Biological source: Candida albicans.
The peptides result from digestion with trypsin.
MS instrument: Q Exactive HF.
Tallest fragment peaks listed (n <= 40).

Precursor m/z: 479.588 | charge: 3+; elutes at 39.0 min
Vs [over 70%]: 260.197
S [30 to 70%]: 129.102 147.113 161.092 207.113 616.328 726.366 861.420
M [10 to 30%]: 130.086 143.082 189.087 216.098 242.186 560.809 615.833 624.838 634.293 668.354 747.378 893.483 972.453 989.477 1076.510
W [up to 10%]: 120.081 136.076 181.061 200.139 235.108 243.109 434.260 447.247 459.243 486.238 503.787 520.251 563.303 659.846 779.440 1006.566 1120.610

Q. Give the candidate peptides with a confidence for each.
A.
1. TSQNLNTRFDIK | 0.99

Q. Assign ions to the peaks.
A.
120.08	immonium F
129.10	y_1-H2O
130.09	y_1-NH3
147.11	y_1
161.09	a_2
189.09	b_2
216.10	int SQ
242.19	y_2-H2O
243.11	int QN
260.20	y_2
447.25	y_7(2+)
503.79	y_8(2+)
520.25	int TRFD
560.81	y_9(2+)
615.83	y_10-H2O(2+)
616.33	y_10-NH3(2+)
624.84	y_10(2+)
659.85	y_11-NH3(2+)
668.35	y_11(2+)
779.44	y_6
893.48	y_7
1006.57	y_8
1120.61	y_9

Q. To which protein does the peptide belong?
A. Secreted aspartic protease 5 (SAP5, P43094), residues 148 to 159.

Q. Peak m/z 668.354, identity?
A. The ion at m/z 668.354 is y_11(2+), corresponding to the last 11 residues (SQNLNTRFDIK), charge 2+.

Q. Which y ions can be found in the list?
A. y1, y2, y6, y7, y8, y9, y10 and y11.

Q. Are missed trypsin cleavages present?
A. Cleavage was missed after R8, for a total of 1.